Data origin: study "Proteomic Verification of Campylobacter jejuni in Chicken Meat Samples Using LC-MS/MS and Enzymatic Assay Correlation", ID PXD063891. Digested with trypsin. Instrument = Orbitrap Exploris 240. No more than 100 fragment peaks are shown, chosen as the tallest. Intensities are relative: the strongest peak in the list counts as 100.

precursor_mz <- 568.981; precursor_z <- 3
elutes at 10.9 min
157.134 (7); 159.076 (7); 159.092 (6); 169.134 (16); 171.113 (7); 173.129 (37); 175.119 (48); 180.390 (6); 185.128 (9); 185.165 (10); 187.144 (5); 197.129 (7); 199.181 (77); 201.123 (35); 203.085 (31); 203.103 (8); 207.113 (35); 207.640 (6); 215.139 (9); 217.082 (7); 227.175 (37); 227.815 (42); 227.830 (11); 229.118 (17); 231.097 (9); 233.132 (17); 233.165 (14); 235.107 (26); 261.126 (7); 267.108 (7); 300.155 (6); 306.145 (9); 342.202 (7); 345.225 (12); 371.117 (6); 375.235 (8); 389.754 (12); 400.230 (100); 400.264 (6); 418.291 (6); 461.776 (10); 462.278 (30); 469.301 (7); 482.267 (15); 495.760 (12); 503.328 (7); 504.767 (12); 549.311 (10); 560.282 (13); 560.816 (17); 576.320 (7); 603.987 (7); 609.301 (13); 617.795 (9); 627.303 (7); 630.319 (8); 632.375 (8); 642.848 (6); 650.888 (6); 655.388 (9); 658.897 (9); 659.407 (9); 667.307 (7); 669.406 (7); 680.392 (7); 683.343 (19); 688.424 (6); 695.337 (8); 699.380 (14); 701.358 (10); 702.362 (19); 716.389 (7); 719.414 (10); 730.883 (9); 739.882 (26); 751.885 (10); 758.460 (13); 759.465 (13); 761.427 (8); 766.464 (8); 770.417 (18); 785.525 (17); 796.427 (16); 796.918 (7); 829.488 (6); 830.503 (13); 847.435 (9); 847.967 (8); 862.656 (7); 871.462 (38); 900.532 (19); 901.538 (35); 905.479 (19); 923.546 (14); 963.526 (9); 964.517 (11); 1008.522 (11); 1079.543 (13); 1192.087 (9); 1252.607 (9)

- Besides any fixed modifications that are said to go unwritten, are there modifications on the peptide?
  None to report.

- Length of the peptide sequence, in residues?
  15 residues long.

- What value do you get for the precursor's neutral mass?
  The value is 1703.921 Da, the product of (m/z − 1.00728) and 3.

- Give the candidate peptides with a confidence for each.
  ILLLDEHTAALDPQR, 0.99

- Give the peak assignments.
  {"175.119": "y1", "199.181": "a2", "227.175": "b2", "300.155": "int. ALD", "342.202": "int. LLD", "400.230": "y3", "495.760": "y9-H2O++", "504.767": "y9++", "560.282": "y10-H2O++", "617.795": "y11-H2O++", "683.343": "y12++", "699.380": "y6", "730.883": "y13-H2O++", "739.882": "y13++", "770.417": "y7", "796.427": "y14++", "871.462": "y8", "1008.522": "y9"}

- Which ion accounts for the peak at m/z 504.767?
  Ion: y9++. m/z: 504.767. Corresponds to the last 9 residues (HTAALDPQR), charge 2+.

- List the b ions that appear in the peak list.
  b2.

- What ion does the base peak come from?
  mz=400.230; ion=y3; description=the last 3 residues (PQR), charge 1+